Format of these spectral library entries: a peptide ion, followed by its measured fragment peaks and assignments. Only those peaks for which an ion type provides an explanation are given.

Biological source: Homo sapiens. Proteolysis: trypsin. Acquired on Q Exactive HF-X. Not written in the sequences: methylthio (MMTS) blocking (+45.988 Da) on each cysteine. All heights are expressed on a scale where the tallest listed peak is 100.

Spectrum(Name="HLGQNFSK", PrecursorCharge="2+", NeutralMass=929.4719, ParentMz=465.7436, peakList={101.071: (3, "imm Q"), 101.107: (2, "imm K"), 110.072: (100, "imm H"), 120.081: (37, "imm F"), 129.102: (35, "y1-H2O"), 130.086: (17, "y1-NH3"), 147.112: (16, "y1"), 158.092: (7, "internal GQ-CO"), 171.111: (2, "internal LG"), 186.087: (6, "internal GQ"), 216.132: (5, "y2-H2O"), 223.155: (30, "a2"), 234.143: (9, "y2"), 251.150: (28, "b2"), 290.159: (4, "b3-H2O"), 300.127: (4, "internal GQN"), 308.171: (3, "b3"), 363.199: (2, "y3-H2O"), 381.211: (5, "y3"), 413.211: (1, "internal LGQN"), 419.199: (2, "b4-NH3"), 436.233: (7, "b4"), 447.198: (4, "internal GQNF"), 495.254: (4, "y4"), 533.245: (2, "b5-NH3"), 550.275: (13, "b5"), 663.306: (2, "y6-NH3"), 680.335: (9, "y6"), 697.334: (2, "b6"), 775.403: (2, "y7-H2O"), 793.406: (6, "y7")})
Conf.: 99%

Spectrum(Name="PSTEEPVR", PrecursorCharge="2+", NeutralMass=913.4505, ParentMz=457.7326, peakList={102.055: (71, "imm E"), 157.097: (61, "a2"), 167.081: (19, "b2-H2O"), 169.134: (23, "internal PV-CO"), 175.119: (75, "y1"), 185.092: (24, "b2"), 197.128: (35, "internal PV"), 258.143: (17, "a3"), 354.213: (48, "y3-NH3"), 371.239: (71, "y3"), 500.285: (33, "y4"), 629.326: (34, "y5"), 730.371: (46, "y6"), 817.409: (100, "y7")})
Conf.: 99%

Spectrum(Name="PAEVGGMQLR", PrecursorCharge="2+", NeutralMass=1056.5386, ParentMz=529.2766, peakList={104.053: (9, "imm M"), 141.102: (56, "a2"), 169.097: (89, "b2"), 175.118: (18, "y1"), 201.087: (10, "internal AE"), 298.140: (59, "b3"), 604.324: (24, "y5"), 661.343: (100, "y6"), 760.412: (59, "y7"), 889.456: (66, "y8"), 960.496: (66, "y9")})
Conf.: 99%